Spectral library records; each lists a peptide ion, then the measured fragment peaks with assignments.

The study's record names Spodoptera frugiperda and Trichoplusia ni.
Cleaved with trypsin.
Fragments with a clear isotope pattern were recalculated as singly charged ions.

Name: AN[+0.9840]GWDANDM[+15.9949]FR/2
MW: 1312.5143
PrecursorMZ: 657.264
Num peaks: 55
120.081 2 immonium F
127.050 2
130.065 2
132.081 3
141.066 3
145.062 2
147.113 2
159.078 3 a2+
159.092 41 immonium W
175.119 10 y1+
178.211 6
184.148 2
187.071 9 b2+
216.114 3 GW-CO internal
244.109 3 GW internal
271.103 4
285.086 4
302.113 4 WD internal
303.624 2
313.129 8
322.187 7 y2+
328.131 2
331.141 3
341.126 4
359.138 10 N[+0.9840]GW internal
366.157 2
384.166 18
402.176 31 a4+
405.226 10 y3-CH4SO+
430.174 8 b4+
456.150 4
469.225 11 y3+
474.162 12 N[+0.9840]GWD internal
481.185 3
495.212 2
536.230 2
545.202 6 b5+
584.254 11 y4+
634.297 21 y5-CH4SO+
698.292 36 y5+
705.331 40 y6-CH4SO+
769.331 56 y6+
803.330 3
820.357 84 y7-CH4SO+
866.353 3 y7-H2O+
867.343 3 y7-NH3+
884.359 100 y7+
1006.444 12 y8-CH4SO+
1007.435 3
1053.389 9
1063.456 16 y9-CH4SO+
1070.450 17 y8+
1127.468 9 y9+
1128.442 8
1227.888 2
Estimated probability: 0.99